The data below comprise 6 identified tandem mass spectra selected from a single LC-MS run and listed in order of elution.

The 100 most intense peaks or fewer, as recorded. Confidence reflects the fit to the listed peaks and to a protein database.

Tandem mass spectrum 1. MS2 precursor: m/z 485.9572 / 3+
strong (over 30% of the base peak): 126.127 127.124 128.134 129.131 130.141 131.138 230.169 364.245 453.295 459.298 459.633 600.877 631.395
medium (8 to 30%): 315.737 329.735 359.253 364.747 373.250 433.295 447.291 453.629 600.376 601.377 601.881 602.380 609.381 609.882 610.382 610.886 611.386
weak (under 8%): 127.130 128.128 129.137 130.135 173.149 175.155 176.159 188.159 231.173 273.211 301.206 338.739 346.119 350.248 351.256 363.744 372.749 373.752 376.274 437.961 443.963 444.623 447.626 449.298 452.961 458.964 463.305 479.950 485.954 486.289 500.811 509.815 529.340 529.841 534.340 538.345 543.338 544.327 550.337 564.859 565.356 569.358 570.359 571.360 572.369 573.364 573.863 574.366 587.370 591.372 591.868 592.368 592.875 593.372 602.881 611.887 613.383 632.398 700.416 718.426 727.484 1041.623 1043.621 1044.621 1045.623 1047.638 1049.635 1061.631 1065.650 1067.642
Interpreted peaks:
  376.274 y1
  433.295 y2
  534.340 y3
  631.395 y4
  301.206 b1
  329.735 b2(2+)
  613.383 y4-18
  700.416 y5-98
  529.340 y6-98(2+)
  727.484 b3-98
  364.245 b3-98(2+)
  273.211 a1
  453.295 parent-98(3+)
  479.950 parent-18(3+)
  485.954 parent(3+)
  230.169 intact tag
  126.127 reporter
  127.124 reporter
  127.130 reporter
  128.128 reporter
  128.134 reporter
  129.131 reporter
  129.137 reporter
  130.135 reporter
  130.141 reporter
  131.138 reporter
  231.173 intact tag+i
  364.747 b3-98(2+)+i
  453.629 parent-98(3+)+i
  486.289 parent(3+)+i
  529.841 y6-98(2+)+i
  632.398 y4+i
Possible sequences:
1. [TMT6plex]-AK[TMT6plex]S[Phospho]PTGK[TMT6plex] | 0.99

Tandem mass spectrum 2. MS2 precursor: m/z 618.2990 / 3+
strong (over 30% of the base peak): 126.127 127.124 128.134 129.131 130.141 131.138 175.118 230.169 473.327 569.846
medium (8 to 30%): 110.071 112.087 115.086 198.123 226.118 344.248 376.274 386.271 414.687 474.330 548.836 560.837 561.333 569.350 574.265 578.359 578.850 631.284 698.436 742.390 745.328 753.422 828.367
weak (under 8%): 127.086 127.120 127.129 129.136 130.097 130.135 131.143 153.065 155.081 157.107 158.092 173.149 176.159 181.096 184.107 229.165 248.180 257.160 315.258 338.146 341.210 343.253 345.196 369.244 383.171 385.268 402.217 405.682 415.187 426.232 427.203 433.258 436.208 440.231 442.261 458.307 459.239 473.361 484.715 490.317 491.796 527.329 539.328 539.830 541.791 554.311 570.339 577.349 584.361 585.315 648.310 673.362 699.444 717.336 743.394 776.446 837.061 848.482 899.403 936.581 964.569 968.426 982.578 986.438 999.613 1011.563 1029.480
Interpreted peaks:
  376.274 y1
  473.327 y2
  698.436 y4
  345.196 b1
  402.217 b2
  459.239 b3
  574.265 b4
  631.284 b5
  745.328 b6
  584.361 y3-17
  341.210 y4-17(2+)
  717.336 y12-18(2+)
  828.367 b7-98
  899.403 b8-98
  986.438 b9-98
  230.169 intact tag
  126.127 reporter
  127.120 reporter
  127.124 reporter
  127.129 reporter
  128.134 reporter
  129.131 reporter
  129.136 reporter
  130.135 reporter
  130.141 reporter
  131.138 reporter
  131.143 reporter
  474.330 y2+i
  699.444 y4+i
Possible sequences:
1. [TMT6plex]-DGGDGNT[Phospho]ASAPQPK[TMT6plex] | 0.90
2. [TMT6plex]-DGGDGNTAS[Phospho]APQPK[TMT6plex] | 0.10
Too few site-determining ions to place the modification firmly.

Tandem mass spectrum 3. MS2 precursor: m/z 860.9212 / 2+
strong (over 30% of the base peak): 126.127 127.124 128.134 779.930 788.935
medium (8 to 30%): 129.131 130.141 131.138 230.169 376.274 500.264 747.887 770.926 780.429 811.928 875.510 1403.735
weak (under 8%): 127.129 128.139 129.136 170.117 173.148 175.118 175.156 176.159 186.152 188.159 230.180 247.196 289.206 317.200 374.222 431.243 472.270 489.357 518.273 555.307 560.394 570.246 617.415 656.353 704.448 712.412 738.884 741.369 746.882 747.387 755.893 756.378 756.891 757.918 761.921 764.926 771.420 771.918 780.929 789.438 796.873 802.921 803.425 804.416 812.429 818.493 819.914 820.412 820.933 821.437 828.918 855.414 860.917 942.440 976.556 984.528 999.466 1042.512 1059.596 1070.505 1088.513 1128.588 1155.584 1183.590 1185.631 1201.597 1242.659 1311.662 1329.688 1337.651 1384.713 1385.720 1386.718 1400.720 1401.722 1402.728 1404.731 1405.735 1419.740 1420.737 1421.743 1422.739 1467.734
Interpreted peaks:
  376.274 y1
  489.357 y2
  560.394 y3
  617.415 y4
  704.448 y5
  818.493 y6
  875.510 y7
  976.556 y8
  317.200 b1
  374.222 b2
  431.243 b3
  1059.596 y9-64
  500.264 b4-98
  289.206 a1
  811.928 parent-98(2+)
  828.918 parent-64(2+)
  860.917 parent(2+)
  230.169 intact tag
  126.127 reporter
  127.124 reporter
  127.129 reporter
  128.134 reporter
  128.139 reporter
  129.131 reporter
  129.136 reporter
  130.141 reporter
  131.138 reporter
  812.429 parent-98(2+)+i
Possible sequences:
1. [TMT6plex]-SGGS[Phospho]M[Oxidation]TGNSGALK[TMT6plex] | 0.99

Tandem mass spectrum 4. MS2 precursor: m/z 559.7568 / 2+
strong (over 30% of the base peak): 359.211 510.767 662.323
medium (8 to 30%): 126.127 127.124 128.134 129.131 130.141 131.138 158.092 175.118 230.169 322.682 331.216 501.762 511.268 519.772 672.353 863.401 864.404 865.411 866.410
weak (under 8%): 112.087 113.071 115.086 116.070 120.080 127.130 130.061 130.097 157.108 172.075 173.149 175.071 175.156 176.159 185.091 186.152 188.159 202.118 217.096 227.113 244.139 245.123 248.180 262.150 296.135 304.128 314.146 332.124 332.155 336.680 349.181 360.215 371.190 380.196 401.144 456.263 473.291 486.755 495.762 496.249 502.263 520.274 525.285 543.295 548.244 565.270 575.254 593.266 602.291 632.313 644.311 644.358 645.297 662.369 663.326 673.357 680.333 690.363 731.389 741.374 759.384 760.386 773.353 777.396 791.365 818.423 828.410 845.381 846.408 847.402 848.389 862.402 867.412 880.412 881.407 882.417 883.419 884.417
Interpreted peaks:
  175.118 y1
  262.150 y2
  349.181 y3
  496.249 y4
  332.124 y5(2+)
  359.211 b1
  456.263 b2
  157.108 y1-18
  158.092 y1-17
  244.139 y2-18
  245.123 y2-17
  332.155 y3-17
  565.270 y5-98
  662.323 y6-98
  525.285 b3-98
  672.353 b4-98
  759.384 b5-98
  846.408 b6-98
  331.216 a1
  510.767 parent-98(2+)
  175.071 int SS
  112.087 imm. R-17
  120.080 imm. F
  230.169 intact tag
  126.127 reporter
  127.124 reporter
  127.130 reporter
  128.134 reporter
  129.131 reporter
  130.141 reporter
  131.138 reporter
  360.215 b1+i
  511.268 parent-98(2+)+i
  663.326 y6-98+i
  673.357 b4-98+i
  760.386 b5-98+i
Possible sequences:
1. [TMT6plex]-EPS[Phospho]FSSR | 0.98

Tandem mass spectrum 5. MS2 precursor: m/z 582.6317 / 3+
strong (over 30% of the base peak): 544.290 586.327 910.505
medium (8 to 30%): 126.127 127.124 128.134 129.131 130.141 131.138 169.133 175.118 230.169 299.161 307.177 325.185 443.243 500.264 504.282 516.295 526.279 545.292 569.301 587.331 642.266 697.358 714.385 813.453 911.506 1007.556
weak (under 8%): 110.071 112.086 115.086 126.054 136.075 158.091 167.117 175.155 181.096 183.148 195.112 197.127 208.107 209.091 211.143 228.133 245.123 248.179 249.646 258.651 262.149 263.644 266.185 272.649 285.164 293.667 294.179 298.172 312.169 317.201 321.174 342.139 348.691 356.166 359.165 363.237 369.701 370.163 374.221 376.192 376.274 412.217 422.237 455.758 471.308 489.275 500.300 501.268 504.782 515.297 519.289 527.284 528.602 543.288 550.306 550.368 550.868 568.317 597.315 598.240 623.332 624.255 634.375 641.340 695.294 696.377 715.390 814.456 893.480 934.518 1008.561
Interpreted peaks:
  175.118 y1
  262.149 y2
  376.192 y3
  489.275 y4
  586.327 y5
  293.667 y5(2+)
  714.385 y6
  813.453 y7
  910.505 y8
  455.758 y8(2+)
  1007.556 y9
  504.282 y9(2+)
  317.201 b1
  374.221 b2
  642.266 b4
  158.091 y1-17
  245.123 y2-17
  359.165 y3-17
  568.317 y5-18
  569.301 y5-17
  696.377 y6-18
  697.358 y6-17
  348.691 y6-18(2+)
  893.480 y8-17
  443.243 b3-98
  544.290 b4-98
  624.255 b4-18
  641.340 b5-98
  934.518 b8-98
  167.117 int PP-28
  169.133 int PV-28
  183.148 int PL-28
  195.112 int PP
  197.127 int PV
  211.143 int PL
  228.133 int VQ
  294.179 int PPV
  325.185 int PVQ
  412.217 int PLNS
  422.237 int PPVQ
  519.289 int PPPVQ
  112.086 imm. R-17
  230.169 intact tag
  126.127 reporter
  127.124 reporter
  128.134 reporter
  129.131 reporter
  130.141 reporter
  131.138 reporter
  504.782 y9(2+)+i
  545.292 b4-98+i
  587.331 y5+i
  715.390 y6+i
  814.456 y7+i
  911.506 y8+i
  1008.561 y9+i
Possible sequences:
1. [TMT6plex]-SGS[Phospho]TPPPVQPLNSR | 0.90
2. [TMT6plex]-SGST[Phospho]PPPVQPLNSR | 0.10
Too few site-determining ions to place the modification firmly.

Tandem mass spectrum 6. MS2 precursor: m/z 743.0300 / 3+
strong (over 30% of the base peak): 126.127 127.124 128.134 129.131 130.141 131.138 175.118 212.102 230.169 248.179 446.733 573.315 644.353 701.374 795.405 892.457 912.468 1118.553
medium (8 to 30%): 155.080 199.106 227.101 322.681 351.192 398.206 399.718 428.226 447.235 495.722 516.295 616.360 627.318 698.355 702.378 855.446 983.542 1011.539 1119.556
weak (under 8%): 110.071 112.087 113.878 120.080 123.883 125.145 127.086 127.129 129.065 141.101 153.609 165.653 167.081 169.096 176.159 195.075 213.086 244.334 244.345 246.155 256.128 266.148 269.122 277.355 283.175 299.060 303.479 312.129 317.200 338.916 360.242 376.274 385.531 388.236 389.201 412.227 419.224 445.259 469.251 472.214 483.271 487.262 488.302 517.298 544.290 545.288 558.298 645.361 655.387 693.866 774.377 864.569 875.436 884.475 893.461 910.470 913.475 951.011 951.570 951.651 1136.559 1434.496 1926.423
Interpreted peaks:
  175.118 y1
  487.262 y5
  558.298 y6
  495.722 y10(2+)
  317.200 b1
  388.236 b2
  445.259 b3
  516.295 b4
  573.315 b5
  644.353 b6
  701.374 b7
  855.446 b9
  912.468 b10
  1011.539 b11
  412.227 y4-18
  469.251 y5-18
  627.318 y7-98
  698.355 y8-98
  795.405 y9-98
  398.206 y9-98(2+)
  892.457 y10-98
  446.733 y10-98(2+)
  1118.553 y12-98
  360.242 a2
  488.302 a4
  616.360 a6
  884.475 a10
  983.542 a11
  127.086 int GP-28
  129.065 int AG
  141.101 int PA-28
  155.080 int GP
  169.096 int PA
  199.106 int PE-28
  212.102 int GPG
  227.101 int PE
  256.128 int PAS
  266.148 int PPA
  269.122 int GPGG
  112.087 imm. R-17
  230.169 intact tag
  126.127 reporter
  127.124 reporter
  127.129 reporter
  128.134 reporter
  129.131 reporter
  130.141 reporter
  131.138 reporter
  447.235 y10-98(2+)+i
  517.298 b4+i
  645.361 b6+i
  702.378 b7+i
  893.461 y10-98+i
  913.475 b10+i
  1119.556 y12-98+i
Possible sequences:
1. [TMT6plex]-SAGAGAGPGGVPEPPAS[Phospho]AGPASR | 0.99

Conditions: The sample was taken from Chlamydomonas reinhardtii. Flagella proteins separated by SDS-PAGE, in-gel trypsin digestion, TMT 6-plex labelling, high-pH reversed-phase fractionation (8 fractions) or Fe-NTA phosphopeptide enrichment; nanoLC C18 on Q Exactive Plus or Orbitrap Fusion. Recorded for this sample: method: TMT 6-plex, Q Exactive Plus. Digest: trypsin. MS/MS fragmentation: HCD.